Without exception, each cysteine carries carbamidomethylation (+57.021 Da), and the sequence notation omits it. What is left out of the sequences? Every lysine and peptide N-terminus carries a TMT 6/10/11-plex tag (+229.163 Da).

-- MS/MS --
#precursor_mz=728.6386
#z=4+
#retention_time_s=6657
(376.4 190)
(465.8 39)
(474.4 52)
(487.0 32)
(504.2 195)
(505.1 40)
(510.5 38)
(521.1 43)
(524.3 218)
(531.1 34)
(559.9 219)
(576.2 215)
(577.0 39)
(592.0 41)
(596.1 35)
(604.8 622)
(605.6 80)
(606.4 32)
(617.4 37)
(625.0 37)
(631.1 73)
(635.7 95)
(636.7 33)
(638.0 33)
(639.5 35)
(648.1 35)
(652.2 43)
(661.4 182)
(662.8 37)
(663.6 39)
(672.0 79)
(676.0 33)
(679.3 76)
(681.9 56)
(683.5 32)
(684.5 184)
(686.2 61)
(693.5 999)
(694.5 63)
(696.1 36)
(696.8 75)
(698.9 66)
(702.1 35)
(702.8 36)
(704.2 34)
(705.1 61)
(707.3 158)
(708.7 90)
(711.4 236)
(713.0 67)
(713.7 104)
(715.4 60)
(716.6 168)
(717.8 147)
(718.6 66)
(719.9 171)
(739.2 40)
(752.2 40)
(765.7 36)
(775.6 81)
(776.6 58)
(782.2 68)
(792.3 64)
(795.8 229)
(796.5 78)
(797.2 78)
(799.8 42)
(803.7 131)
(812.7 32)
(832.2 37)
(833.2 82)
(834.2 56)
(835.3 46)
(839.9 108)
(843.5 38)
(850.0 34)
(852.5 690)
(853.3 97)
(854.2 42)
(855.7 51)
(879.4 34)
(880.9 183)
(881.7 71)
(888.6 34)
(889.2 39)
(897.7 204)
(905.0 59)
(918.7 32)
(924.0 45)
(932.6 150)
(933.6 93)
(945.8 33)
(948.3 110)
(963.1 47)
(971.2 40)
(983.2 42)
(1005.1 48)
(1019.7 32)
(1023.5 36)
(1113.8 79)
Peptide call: VGQTAFDVADEDILGYLEELQK, 0.99
Calculated mass: 2910.5268 Da
Error: -0.5 ppm
Share of listed intensity explained: 34%
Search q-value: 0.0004
Protein match: Protein phosphatase 1 regulatory subunit 12A (Ppp1r12a, Q9DBR7)
Protein's organism: Mus musculus
Order not shown by the fragments: V1-D7, V8-A9, D12-I13, Y16-E19
Labelled peaks: [(376.4, "y(1)"), (504.2, "y(2)"), (505.1, "y(2) M+1"), (559.9, "b(9)^2+"), (576.2, "y(7)^2+"), (604.8, "y(8)^2+"), (617.4, "y(3)"), (661.4, "y(9)^2+"), (775.6, "y(11)^2+"), (795.8, "b(13)^2+"), (839.9, "y(12)^2+"), (852.5, "b(14)^2+"), (880.9, "b(15)^2+"), (897.7, "y(13)^2+"), (948.3, "b(7)")]

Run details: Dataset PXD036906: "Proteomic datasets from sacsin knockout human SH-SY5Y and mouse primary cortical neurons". The sample comes from Mus musculus. enzyme=trypsin. Frag. method: CID. Fragment m/z values are accurate only to about 0.5.